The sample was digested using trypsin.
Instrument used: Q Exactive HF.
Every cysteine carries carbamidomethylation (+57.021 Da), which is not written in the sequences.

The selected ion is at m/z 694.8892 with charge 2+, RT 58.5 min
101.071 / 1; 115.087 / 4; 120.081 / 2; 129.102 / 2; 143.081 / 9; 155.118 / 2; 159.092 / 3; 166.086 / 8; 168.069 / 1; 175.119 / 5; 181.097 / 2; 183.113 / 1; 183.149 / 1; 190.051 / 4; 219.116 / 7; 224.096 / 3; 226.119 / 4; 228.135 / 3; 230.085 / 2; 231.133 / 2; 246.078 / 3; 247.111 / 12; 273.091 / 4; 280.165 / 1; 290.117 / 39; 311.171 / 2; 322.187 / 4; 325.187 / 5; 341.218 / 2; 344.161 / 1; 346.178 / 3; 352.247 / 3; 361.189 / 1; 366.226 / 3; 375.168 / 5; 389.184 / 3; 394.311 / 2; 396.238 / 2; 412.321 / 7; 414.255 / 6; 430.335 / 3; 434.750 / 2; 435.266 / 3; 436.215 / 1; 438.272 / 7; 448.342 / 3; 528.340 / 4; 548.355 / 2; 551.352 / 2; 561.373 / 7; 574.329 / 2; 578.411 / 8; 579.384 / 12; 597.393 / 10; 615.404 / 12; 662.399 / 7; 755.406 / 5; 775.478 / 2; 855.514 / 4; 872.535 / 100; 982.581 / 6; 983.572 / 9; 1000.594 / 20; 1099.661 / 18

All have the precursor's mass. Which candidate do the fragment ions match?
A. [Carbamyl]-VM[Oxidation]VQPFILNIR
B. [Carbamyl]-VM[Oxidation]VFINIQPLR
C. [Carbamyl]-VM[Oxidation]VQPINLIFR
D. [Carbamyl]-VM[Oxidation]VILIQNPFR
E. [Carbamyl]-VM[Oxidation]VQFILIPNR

Option C. Matched b and y ions stand at 8 for A, 6 for B, 11 for C, 7 for D and 7 for E.

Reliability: 0.85
Annotation:
mz,ion
101.07,immonium Q
115.09,a1
120.08,immonium F
143.08,b1
175.12,y1
219.12,internal-M[Oxidation]V-CO
226.12,b2-CH4SO
228.14,internal-VQ
247.11,internal-M[Oxidation]V
290.12,b2
322.19,y2
325.19,b3-CH4SO
341.22,internal-INL
361.19,a3
375.17,internal-M[Oxidation]VQ
389.18,b3
438.27,internal-VQPI
548.36,y4
551.35,internal-PINLI
662.40,y5
775.48,y6
855.51,y7-NH3
872.54,y7
983.57,y8-NH3
1000.59,y8
1099.66,y9